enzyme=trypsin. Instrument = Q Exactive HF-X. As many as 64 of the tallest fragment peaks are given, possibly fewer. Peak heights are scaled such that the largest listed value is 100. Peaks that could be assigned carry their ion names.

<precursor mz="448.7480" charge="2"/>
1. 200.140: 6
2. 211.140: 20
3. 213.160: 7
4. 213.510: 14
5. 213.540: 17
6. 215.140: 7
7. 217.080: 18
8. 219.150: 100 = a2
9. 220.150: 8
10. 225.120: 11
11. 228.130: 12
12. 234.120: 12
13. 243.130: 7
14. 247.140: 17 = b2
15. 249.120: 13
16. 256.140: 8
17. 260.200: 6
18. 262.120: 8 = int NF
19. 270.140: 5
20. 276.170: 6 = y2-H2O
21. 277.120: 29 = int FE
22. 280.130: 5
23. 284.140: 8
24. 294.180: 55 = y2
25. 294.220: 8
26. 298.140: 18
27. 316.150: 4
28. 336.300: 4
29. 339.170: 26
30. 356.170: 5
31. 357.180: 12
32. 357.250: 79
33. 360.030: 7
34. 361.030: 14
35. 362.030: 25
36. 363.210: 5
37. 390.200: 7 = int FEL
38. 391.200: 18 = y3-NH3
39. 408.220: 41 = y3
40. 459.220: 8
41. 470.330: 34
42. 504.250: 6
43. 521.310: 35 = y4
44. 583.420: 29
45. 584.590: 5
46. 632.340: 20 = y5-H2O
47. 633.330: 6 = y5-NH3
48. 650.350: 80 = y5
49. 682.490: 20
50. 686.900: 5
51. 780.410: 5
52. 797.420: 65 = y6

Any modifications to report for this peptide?
None.

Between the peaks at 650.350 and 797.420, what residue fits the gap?
The gap comes to 147.070. The residue that fits is phenylalanine (F), residue mass 147.068.

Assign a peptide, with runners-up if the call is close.
1. VFELNFK 99%

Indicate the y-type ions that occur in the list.
y2, y3, y4, y5 and y6.

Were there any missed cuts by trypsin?
No.